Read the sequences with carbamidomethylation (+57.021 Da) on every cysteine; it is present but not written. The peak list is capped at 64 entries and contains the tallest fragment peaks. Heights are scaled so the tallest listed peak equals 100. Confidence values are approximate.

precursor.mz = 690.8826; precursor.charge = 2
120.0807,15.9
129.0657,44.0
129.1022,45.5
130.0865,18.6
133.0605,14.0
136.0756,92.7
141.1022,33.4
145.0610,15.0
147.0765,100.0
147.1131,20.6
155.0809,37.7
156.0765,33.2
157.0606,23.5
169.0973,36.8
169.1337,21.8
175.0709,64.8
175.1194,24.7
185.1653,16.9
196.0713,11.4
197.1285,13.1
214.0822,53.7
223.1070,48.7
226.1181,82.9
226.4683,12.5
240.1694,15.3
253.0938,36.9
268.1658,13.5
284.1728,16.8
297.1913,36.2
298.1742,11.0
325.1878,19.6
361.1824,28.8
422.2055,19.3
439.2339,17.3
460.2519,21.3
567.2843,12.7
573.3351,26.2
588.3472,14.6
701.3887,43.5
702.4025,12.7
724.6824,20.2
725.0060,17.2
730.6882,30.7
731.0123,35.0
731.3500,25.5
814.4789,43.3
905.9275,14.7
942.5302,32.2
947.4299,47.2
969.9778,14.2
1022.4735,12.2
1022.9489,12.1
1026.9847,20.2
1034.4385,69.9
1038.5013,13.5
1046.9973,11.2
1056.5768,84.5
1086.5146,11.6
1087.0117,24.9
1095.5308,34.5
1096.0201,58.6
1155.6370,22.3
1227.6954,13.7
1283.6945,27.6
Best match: PGAVNQLQIVGER (prob. 99%)
Precursor error: -1.1 ppm
Neutral mass: 1379.751 Da
Order taken from the database: G11-E12
Identified fragments:
- 175.1194: y1
- 361.1824: y3
- 460.2519: y4
- 573.3351: y5
- 701.3887: y6
- 814.4789: y7
- 942.5302: y8
- 1056.5768: y9
- 1155.6370: y10
- 1283.6945: y12
- 155.0809: b2
- 226.1181: b3
- 325.1878: b4
- 439.2339: b5
- 567.2843: b6
- 422.2055: b5-17
- 297.1913: a4

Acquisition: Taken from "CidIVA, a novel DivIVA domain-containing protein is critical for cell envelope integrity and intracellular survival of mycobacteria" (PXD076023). Protease for the digest: trypsin. The spectra come from orbitrap, and fragmentation was by HCD.